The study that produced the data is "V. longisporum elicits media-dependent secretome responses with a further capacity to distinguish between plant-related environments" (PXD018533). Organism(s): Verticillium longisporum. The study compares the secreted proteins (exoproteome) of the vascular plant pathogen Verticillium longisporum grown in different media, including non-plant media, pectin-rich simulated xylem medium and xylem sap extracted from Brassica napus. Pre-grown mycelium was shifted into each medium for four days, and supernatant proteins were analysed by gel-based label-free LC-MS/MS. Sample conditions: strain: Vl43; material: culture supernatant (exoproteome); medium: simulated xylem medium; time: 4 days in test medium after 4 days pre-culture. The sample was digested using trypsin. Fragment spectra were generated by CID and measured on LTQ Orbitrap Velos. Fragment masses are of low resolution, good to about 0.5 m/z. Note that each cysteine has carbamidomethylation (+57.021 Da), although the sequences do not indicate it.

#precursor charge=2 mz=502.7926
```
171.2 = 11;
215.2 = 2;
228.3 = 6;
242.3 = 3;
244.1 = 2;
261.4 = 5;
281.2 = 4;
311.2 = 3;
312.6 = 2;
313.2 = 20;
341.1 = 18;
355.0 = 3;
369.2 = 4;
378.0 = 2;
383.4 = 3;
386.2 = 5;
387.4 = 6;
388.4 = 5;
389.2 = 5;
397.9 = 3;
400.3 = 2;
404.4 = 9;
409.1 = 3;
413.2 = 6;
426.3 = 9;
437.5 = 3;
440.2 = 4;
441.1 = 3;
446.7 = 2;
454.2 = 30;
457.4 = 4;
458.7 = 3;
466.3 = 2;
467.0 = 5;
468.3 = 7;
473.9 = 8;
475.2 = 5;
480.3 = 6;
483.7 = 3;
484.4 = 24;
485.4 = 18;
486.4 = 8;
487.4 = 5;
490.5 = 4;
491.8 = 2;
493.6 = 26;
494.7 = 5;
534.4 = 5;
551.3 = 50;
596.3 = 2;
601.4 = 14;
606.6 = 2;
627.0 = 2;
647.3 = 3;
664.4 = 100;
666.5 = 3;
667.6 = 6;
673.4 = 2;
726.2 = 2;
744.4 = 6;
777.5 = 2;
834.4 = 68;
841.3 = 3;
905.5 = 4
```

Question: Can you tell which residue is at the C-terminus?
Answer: Lysine, written K.

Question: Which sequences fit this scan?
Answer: VAGILFE[+14.0157]NK, fairly confident, 90%

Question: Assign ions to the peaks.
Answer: 171.2 [b2], 228.3 [b3], 313.2 [a4], 341.1 [b4], 386.2 [y3-H2O], 404.4 [y3], 426.3 [a5], 454.2 [b5], 493.6 [parent-H2O²⁺], 534.4 [y4-NH3], 551.3 [y4], 601.4 [b6], 664.4 [y5], 744.4 [b7], 777.5 [y6], 834.4 [y7], 905.5 [y8]